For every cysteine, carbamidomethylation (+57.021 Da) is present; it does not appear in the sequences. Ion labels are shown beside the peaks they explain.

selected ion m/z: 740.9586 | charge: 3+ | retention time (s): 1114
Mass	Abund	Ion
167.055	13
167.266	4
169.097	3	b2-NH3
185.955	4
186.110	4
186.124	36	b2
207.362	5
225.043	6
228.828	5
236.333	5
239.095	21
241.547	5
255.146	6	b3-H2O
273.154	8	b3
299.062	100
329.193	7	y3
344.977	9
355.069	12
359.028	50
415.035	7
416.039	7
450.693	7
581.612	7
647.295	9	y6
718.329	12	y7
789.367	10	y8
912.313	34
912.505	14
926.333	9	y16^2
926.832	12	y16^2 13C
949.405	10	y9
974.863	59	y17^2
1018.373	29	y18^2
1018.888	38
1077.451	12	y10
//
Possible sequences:
* GKSPSDCCHN(+0.98)QCAAGCTGPR, 80%
* GKSPSDCCHNQ(+0.98)CAAGCTGPR, 10%
Same sequence; the site is what is uncertain.
Neutral mass: 2219.854 Da

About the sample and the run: The sample was prepared from Homo sapiens. Conditions of this sample: material: cells; genotype: EGFR S1039A; extract: EGFR immunoprecipitate; method: AP-MS, Q Exactive. Digestion: trypsin. Fragmentation technique: HCD.